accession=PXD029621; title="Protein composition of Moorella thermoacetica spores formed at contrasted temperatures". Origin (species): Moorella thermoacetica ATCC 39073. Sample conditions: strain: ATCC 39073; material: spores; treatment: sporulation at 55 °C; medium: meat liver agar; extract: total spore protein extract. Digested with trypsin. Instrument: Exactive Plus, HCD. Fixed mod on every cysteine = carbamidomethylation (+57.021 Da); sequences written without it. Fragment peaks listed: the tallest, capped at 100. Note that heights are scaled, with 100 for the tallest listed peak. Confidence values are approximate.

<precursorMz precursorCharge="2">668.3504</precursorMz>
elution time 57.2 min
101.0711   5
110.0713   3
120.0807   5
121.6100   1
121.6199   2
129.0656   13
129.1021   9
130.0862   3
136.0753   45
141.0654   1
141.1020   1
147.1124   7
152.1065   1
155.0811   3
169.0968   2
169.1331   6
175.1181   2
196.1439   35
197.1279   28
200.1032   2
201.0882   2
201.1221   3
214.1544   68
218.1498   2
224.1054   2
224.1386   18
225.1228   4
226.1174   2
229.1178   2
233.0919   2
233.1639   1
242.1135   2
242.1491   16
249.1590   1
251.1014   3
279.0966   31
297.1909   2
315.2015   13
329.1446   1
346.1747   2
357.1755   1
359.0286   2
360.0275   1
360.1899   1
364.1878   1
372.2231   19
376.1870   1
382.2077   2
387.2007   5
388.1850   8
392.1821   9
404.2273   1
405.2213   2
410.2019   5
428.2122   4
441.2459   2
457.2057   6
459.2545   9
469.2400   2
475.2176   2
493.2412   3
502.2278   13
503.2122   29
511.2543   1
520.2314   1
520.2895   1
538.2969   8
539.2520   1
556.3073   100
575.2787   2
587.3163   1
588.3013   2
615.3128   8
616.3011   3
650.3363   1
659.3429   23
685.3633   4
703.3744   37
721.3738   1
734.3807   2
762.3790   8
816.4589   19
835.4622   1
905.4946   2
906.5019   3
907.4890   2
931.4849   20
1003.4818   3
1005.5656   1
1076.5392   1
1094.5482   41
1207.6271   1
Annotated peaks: 147.11 [y1], 218.15 [y2], 315.20 [y3], 372.22 [y4], 459.25 [y5], 556.31 [y6], 703.37 [y7], 816.46 [y8], 931.48 [y9], 1094.55 [y10], 1207.63 [y11], 242.15 [b2], 129.10 [y1-H2O], 130.09 [y1-NH3], 201.12 [y2-NH3], 297.19 [y3-H2O], 441.25 [y5-H2O], 538.30 [y6-H2O], 685.36 [y7-H2O], 1076.54 [y10-H2O], 224.14 [b2-H2O], 225.12 [b2-NH3], 387.20 [b3-H2O], 388.19 [b3-NH3], 502.23 [b4-H2O], 503.21 [b4-NH3], 615.31 [b5-H2O], 616.30 [b5-NH3], 762.38 [b6-H2O], 1003.48 [b9-H2O], 101.07 [a1], 214.15 [a2], 659.34 [precursor-H2O^2], 141.10 [int PA-CO], 155.08 [int GP], 169.10 [int PA], 226.12 [int GPA], 229.12 [int DL], 242.11 [int PSG], 251.10 [int YD-CO], 279.10 [int YD], 376.19 [int DLF], 392.18 [int IYD], 410.20 [int PSGPA], 539.25 [int YDLF], 120.08 [imm F], 136.08 [imm Y]
Top hit: QIYDLFPSGPAK (very strong)
PTMs: none; Molecular formula: C63H94N14O18; Monoisotopic mass: 1334.6871 Da; Precursor error: -0.6 ppm; Explained intensity: 80%; Bonds covered: 11 of 11; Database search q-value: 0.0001; From protein: DsrC-like protein (Moth_1632, Q2RI05); Neutral mass: 1334.686 Da; Stretches of unproven order: none